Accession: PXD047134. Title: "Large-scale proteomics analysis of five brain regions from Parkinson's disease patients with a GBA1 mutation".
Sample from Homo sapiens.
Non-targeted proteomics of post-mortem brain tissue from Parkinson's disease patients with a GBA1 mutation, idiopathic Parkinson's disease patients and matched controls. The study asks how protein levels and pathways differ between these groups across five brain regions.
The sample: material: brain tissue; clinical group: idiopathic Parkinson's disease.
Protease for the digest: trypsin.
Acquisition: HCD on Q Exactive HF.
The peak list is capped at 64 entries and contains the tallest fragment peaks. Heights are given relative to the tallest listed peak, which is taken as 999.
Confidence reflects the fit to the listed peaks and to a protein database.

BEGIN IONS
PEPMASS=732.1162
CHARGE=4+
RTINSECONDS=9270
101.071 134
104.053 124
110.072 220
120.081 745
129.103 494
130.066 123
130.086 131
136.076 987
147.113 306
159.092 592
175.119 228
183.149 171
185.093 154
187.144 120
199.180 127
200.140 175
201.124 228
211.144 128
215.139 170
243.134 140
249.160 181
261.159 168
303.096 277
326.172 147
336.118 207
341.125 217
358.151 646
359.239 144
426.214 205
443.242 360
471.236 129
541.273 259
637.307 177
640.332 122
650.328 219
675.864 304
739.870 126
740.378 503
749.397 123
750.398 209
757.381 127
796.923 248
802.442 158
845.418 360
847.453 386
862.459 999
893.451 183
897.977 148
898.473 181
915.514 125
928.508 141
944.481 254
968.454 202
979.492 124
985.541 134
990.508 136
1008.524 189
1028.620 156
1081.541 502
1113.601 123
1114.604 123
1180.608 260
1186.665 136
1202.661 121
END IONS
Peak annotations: 136.076 (imm. Y) | 120.081 (imm. F) | 740.378 (y13^2) | 1081.541 (y9) | 847.453 (y15^2) | 845.418 (y7) | 675.864 (y12^2) | 1180.608 (y10) | 541.273 (y9^2) | 944.481 (y8) | 796.923 (y14^2) | 175.119 (y1) | 110.072 (imm. H) | 968.454 (b9) | 898.473 (y16^2+i) | 897.977 (y16^2) | 359.239 (y3) | 101.071 (imm. Q) | 979.492 (y17^2) | 640.332 (y11^2)
Suggested sequence: YKDNFTAAGYTTLEAVVHVNQEDLAR
ID confidence: 99%
Modified residues: none; Elemental formula: C129H197N35O43; Calculated monoisotopic mass: 2924.4305 Da; Mass error: +1.8 ppm; Intensity explained: 40%; Protein: Ephrin type-A receptor 4 (EPHA4, P54764); Protein positions: 928-953; Protein's organism: Homo sapiens; Stretches of unproven order: Y1-G9, N20-D23, L24-A25